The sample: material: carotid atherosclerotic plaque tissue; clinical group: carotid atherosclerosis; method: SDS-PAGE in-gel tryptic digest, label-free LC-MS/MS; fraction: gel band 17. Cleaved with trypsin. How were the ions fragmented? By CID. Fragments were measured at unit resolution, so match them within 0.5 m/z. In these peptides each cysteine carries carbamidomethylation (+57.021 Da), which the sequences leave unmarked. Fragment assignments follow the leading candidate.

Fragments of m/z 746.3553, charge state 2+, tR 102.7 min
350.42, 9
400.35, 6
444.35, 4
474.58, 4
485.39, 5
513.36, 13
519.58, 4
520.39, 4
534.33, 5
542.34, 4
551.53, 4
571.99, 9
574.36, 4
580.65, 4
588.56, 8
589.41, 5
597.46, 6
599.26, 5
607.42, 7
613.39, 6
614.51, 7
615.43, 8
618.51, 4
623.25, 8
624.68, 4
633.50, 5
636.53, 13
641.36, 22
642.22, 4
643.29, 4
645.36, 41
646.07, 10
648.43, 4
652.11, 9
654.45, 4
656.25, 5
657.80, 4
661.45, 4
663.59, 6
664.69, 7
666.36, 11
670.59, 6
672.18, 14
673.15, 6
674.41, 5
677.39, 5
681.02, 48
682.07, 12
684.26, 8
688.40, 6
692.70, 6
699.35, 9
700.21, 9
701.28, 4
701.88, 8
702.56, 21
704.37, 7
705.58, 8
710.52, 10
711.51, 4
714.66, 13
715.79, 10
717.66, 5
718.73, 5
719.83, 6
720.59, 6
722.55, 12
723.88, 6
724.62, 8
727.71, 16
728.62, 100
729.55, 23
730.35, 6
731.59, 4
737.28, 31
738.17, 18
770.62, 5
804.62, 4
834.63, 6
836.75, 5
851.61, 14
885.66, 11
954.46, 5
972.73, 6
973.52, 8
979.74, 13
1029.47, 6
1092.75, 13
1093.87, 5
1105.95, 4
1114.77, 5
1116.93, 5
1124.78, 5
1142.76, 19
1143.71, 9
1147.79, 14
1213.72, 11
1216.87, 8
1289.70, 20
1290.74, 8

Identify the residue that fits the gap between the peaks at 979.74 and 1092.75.
A gap of 113.01 fits leucine or isoleucine (L/I), residue mass 113.08.

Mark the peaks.
350.42 (y3), 607.42 (y6), 722.55 (y7), 851.61 (y8), 979.74 (y9), 1092.75 (y10), 400.35 (b5), 513.36 (b6), 641.36 (b7), 770.62 (b8), 885.66 (b9), 972.73 (b10), 1142.76 (b12), 1289.70 (b13), 1124.78 (b12-H2O), 485.39 (a6), 737.28 (p-H2O++), 642.22 (b7 iso1), 1093.87 (y10 iso1), 1143.71 (b12 iso1), 1290.74 (b13 iso1)

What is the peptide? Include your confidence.
AAAGELQEDSGLM(+15.99)AL, probability 0.99

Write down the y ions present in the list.
y3, y6, y7, y8, y9 and y10.

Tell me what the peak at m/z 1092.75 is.
m/z 1092.75 corresponds to y10, i.e. the last 10 residues (LQEDSGLMAL), charge 1+.

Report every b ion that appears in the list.
b5, b6, b7, b8, b9, b10, b12 and b13.